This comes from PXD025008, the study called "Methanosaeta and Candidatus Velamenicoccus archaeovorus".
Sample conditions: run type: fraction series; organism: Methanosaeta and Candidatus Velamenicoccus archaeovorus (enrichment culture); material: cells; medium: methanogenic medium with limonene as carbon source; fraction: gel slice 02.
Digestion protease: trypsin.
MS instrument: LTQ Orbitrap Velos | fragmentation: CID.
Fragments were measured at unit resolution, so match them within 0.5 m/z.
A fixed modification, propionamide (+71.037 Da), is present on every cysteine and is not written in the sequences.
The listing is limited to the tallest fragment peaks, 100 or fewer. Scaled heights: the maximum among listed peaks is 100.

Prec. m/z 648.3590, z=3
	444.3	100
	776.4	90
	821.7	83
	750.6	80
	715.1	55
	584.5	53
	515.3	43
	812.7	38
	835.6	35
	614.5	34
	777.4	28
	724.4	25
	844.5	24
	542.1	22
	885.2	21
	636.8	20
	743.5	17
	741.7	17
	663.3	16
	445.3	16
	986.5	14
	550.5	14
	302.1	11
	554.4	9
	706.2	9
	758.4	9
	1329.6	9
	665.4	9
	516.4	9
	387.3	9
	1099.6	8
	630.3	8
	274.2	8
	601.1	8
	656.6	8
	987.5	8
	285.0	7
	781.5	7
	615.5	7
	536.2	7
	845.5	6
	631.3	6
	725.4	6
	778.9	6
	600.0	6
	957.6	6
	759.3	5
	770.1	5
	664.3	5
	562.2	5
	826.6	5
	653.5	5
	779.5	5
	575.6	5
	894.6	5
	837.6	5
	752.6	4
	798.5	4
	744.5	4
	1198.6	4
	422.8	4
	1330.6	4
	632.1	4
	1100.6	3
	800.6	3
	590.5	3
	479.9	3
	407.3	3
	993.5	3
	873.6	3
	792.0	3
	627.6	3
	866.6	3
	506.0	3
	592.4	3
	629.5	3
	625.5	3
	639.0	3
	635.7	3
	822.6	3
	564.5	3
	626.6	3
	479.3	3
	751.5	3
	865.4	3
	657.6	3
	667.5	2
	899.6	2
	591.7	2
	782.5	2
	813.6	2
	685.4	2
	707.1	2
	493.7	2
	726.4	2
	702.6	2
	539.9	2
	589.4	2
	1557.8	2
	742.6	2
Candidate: WDPYTLPILTEVAGIVR - confident
Error: -0.6 ppm; Bonds covered: 13 of 16; Precursor neutral mass: 1942.055 Da; Order not fixed by the main ion series: W1-D2, P3-Y4, P7-I8
Annotation: y4 444.3; b6 776.4; y15^2 821.7; b13^2 750.6; b12^2 715.1; y11^2 584.5; y5 515.3; y15-H2O^2 812.7; b15^2 835.6; y6 614.5; b6+i 777.4; y8 844.5; b16^2 885.2; y7 743.5; b13-H2O^2 741.7; b5 663.3; y4+i 445.3; b8 986.5; b9^2 550.5; b2 302.1; b6-H2O 758.4; b11 1329.6; b11^2 665.4; y5+i 516.4; y3 387.3; b9 1099.6; b8+i 987.5; y6+i 615.5; y8+i 845.5; y9 957.6; b6-H2O+i 759.3; b5+i 664.3; b4 562.2; y7+i 744.5; y8^2 422.8; b11+i 1330.6; b9+i 1100.6